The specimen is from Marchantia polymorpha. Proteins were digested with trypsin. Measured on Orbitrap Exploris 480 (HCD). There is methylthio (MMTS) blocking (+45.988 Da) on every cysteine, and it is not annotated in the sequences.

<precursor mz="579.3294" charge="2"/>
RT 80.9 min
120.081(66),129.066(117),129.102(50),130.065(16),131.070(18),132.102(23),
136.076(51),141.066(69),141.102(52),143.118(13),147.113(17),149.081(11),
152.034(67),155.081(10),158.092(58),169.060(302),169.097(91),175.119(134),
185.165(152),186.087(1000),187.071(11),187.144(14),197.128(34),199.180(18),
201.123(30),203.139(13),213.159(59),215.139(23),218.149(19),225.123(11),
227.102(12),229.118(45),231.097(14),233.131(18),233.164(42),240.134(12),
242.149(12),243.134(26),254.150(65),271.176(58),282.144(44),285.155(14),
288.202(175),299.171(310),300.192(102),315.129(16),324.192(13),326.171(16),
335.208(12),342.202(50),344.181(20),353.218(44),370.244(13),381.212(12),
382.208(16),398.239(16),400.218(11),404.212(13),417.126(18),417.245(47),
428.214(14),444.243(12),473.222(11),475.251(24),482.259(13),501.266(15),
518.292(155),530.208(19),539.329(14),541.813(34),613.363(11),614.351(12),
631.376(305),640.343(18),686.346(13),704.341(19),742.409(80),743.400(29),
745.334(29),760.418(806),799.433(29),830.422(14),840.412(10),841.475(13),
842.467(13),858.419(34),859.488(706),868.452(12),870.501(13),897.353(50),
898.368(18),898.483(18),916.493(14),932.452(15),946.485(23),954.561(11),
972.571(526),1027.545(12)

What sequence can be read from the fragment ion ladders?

The neutral mass of the precursor (m/z 579.3294, 2+) is 1156.644 Da.

y series, reading in from the C-terminus, initial value water plus a proton (19.018):
y1 175.119: +156.101 = R
y2 288.202: +113.083 = L/I
y3 417.245: +129.043 = E
y4 518.292: +101.047 = T
y5 631.376: +113.084 = L/I
y6 760.418: +129.042 = E
y7 859.488: +99.070 = V
y8 972.571: +113.083 = L/I
Final y -> MH+: 185.08 = a gap that fits A + N, or G + Q (order open)

b-ion series, N-terminus onward, starting at 1.007 (a proton):
b2 186.087: +185.080 = a gap that fits A + N, or G + Q (order open)
b3 299.171: +113.084 = L/I
b4 398.239: +99.068 = V

Result: [185.080]LVELTELR, incomplete where a mass is shown. Read L as L or I.

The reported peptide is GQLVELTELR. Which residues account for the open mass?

The gap of 185.080 is GQ, calculated 185.080.
Whole peptide: calculated 1156.645 Da, measured 1156.644.

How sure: 99%
Labelled peaks:
175.119 y1+ +R
288.202 y2+ +L
417.245 y3+ +E
518.292 y4+ +T
631.376 y5+ +L
760.418 y6+ +E
859.488 y7+ +V
972.571 y8+ +L
186.087 b2+ +GQ
299.171 b3+ +L
398.239 b4+ +V
400.218 y3-NH3+
501.266 y4-NH3+
613.363 y5-H2O+
614.351 y5-NH3+
742.409 y6-H2O+
841.475 y7-H2O+
842.467 y7-NH3+
954.561 y8-H2O+
541.813 y9-H2O++
169.060 b2-NH3+
282.144 b3-NH3+
381.212 b4-NH3+
158.092 a2+
271.176 a3+
370.244 a4+
185.165 int. LV-CO
187.144 int. LT-CO
197.128 int. LT-H2O
201.123 int. VE-CO
213.159 int. LV
215.139 int. LT
225.123 int. EL-H2O
229.118 int. VE
231.097 int. TE
242.149 int. QL
243.134 int. EL
324.192 int. LVE-H2O
326.171 int. ELT-H2O
342.202 int. LVE
344.181 int. ELT
473.222 int. ELTE